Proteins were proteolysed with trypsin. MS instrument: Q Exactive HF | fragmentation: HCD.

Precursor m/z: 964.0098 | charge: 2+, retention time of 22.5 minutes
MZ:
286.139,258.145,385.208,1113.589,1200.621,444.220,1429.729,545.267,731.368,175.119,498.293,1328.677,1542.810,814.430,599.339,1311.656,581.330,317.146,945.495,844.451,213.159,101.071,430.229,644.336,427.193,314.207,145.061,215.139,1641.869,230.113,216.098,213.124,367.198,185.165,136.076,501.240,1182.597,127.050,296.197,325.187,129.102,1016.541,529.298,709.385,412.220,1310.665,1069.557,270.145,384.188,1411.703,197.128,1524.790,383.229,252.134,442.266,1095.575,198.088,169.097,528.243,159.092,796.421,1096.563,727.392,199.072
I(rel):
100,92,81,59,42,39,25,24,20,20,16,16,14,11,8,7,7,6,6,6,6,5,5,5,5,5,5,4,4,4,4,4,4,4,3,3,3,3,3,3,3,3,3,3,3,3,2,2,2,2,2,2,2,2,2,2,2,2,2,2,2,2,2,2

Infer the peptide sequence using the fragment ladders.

With a charge of 2+, the precursor at m/z 964.0098 amounts to 1926.005 Da as a neutral molecule.

From a start of water plus a proton (19.018), the y ions read from the C-terminal end:
y1 175.119: +156.101 = R
y ion 444.220: +269.101 = residues not identified by this step
y ion 545.267: +101.047 = T
y ion 644.336: +99.069 = V
y ion 731.368: +87.032 = S
y ion 844.451: +113.083 = L/I
y ion 945.495: +101.044 = T
y ion 1016.541: +71.046 = A
y ion 1113.589: +97.048 = P
y ion 1200.621: +87.032 = S
y ion 1328.677: +128.056 = Q
y ion 1429.729: +101.052 = T
y ion 1542.810: +113.081 = L/I
y ion 1641.869: +99.059 = V
The gap from the last y ion to the whole peptide (MH+) is 285.14, which corresponds to a gap that could be E + R, or V + W

From the N-terminus, the b series, with one proton (1.007) as its origin:
b ion 286.139: +285.132 = a gap that could be E + R, or V + W
b ion 385.208: +99.069 = V
b ion 498.293: +113.085 = L/I
b ion 599.339: +101.046 = T
b ion 727.392: +128.053 = Q
b ion 814.430: +87.038 = S

Combined: (285.132 Da)VLTQSPATLSVT(269.101 Da)R. These steps give only the mass of each gap. L is written for L/I.

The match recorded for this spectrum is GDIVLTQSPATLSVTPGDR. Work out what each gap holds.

GDI weighs 285.132, for the gap of 285.132.
PGD weighs 269.101, for the gap of 269.101.
Calculated mass 1926.006 Da; observed 1926.005 Da.

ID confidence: 99%
Peak assignments:
| m/z | ion |
|---|---|
| 175.119 | y1 |
| 444.220 | y4 |
| 545.267 | y5 |
| 644.336 | y6 |
| 731.368 | y7 |
| 844.451 | y8 |
| 945.495 | y9 |
| 1016.541 | y10 |
| 1113.589 | y11 |
| 1200.621 | y12 |
| 1328.677 | y13 |
| 1429.729 | y14 |
| 1542.810 | y15 |
| 1641.869 | y16 |
| 286.139 | b3 |
| 385.208 | b4 |
| 498.293 | b5 |
| 599.339 | b6 |
| 727.392 | b7 |
| 814.430 | b8 |
| 427.193 | y4-NH3 |
| 528.243 | y5-NH3 |
| 1095.575 | y11-H2O |
| 1096.563 | y11-NH3 |
| 1310.665 | y13-H2O |
| 1311.656 | y13-NH3 |
| 1524.790 | y15-H2O |
| 367.198 | b4-H2O |
| 581.330 | b6-H2O |
| 709.385 | b7-H2O |
| 796.421 | b8-H2O |
| 145.061 | a2 |
| 258.145 | a3 |
| 169.097 | PA internal |
| 185.165 | IV-CO internal |
| 197.128 | LT-H2O internal |
| 198.088 | QS-H2O internal |
| 213.159 | IV internal |
| 215.139 | LT internal |
| 216.098 | QS internal |
| 230.113 | TQ internal |
| 252.134 | PAT-H2O internal |
| 270.145 | PAT internal |
| 296.197 | VLT-H2O internal |
| 314.207 | VLT internal |
| 317.146 | TQS internal |
| 383.229 | PATL internal |
| 384.188 | QSPA internal |
| 430.229 | LTQS internal |
| 442.266 | VLTQ internal |
| 101.071 | imm. Q |